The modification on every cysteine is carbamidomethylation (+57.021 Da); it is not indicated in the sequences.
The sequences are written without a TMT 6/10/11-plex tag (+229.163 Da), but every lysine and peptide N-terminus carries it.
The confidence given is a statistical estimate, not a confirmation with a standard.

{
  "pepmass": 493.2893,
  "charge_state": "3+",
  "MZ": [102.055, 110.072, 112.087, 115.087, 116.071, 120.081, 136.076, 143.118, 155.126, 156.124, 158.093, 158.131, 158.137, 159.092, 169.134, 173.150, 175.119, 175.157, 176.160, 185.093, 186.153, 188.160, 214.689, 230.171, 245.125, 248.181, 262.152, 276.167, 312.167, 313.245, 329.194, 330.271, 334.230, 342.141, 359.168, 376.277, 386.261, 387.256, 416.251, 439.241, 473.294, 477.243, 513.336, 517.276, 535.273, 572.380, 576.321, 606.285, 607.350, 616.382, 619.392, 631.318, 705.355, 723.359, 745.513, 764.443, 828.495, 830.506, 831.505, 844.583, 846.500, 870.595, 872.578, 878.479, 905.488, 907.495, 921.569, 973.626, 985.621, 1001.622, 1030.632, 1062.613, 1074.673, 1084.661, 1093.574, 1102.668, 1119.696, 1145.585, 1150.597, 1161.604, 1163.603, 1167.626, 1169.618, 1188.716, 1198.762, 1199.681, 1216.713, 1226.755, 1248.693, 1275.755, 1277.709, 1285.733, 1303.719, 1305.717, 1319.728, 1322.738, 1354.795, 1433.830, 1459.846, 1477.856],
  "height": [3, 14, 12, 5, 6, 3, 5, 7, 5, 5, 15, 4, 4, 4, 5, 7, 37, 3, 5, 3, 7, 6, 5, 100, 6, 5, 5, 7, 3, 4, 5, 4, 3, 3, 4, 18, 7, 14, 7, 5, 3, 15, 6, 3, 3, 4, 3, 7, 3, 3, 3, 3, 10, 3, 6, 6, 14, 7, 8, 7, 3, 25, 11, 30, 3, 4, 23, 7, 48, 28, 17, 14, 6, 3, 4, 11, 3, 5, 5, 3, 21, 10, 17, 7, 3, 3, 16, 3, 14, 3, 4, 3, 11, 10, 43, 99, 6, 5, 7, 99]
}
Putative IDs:
1. WKVETNSR | 99%
Formula: C60[13C]8H110N16[15N]2O18
Theoretical neutral mass: 1476.8455 Da
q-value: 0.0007
Organism: Homo sapiens
Neutral mass: 1476.846 Da
Order not fixed by the main ion series: none
Explained peaks:
y1	175.12
y2	262.15
y4	477.24
y5	606.29
y6	705.36
y7	1062.61
b1	416.25
b2 2+	387.26
b3	872.58
b4	1001.62
b5	1102.67
b6	1216.71
y1-NH3	158.09
y2-NH3	245.13
y3-NH3	359.17
b5-H2O	1084.66
b6-NH3	1199.68
b7-H2O	1285.73
a2	745.51
a3	844.58
a4	973.63
a5	1074.67
a6	1188.72
p	1477.86
imm(E)	102.06
imm(R-NH3)	112.09
imm(W)	159.09
intact tag	230.17

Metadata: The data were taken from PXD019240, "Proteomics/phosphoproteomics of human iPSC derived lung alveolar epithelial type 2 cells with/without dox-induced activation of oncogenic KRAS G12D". Organism: Homo sapiens. Experimental condition: strain: iPSC line with NKX2-1 GFP and SFTPC tdTomato reporters; material: iPSC-derived alveolar epithelial type 2 cells; genotype: doxycycline-inducible KRAS G12D in AAVS1; extract: whole proteome; tmt mix: doxycycline vs vehicle. Enzyme: trypsin. The spectra were recorded on Q Exactive HF-X. These are deconvoluted peaks, so an ion of higher charge, the precursor included, can appear at its 1+ m/z.